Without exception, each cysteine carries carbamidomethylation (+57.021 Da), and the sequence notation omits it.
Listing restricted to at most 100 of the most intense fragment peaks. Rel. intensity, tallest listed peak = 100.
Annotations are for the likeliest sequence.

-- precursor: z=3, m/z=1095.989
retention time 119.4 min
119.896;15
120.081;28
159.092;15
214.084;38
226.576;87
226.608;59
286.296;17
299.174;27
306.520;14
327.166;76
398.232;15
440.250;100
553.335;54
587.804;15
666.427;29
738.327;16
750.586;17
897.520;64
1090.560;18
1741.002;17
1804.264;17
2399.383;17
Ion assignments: 159.092 Imm-W, 214.084 b2, 299.174 a3, 327.166 b3, 440.250 b4, 553.335 b5, 666.427 b6, 897.520 y8, 1741.002 y15
Proposed sequence: (+27.99)-GQLLLIVVTPALLWVLYNILQPALNQINK - low
Observed mass: 3284.945 Da

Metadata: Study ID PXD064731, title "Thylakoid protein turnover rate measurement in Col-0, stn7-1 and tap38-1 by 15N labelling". The material is from Arabidopsis thaliana. Conditions of this sample: strain: Col-0; genotype: wild type; treatment: 15N metabolic labelling. The proteins underwent trypsin digestion. Instrument: Orbitrap Exploris 240, HCD.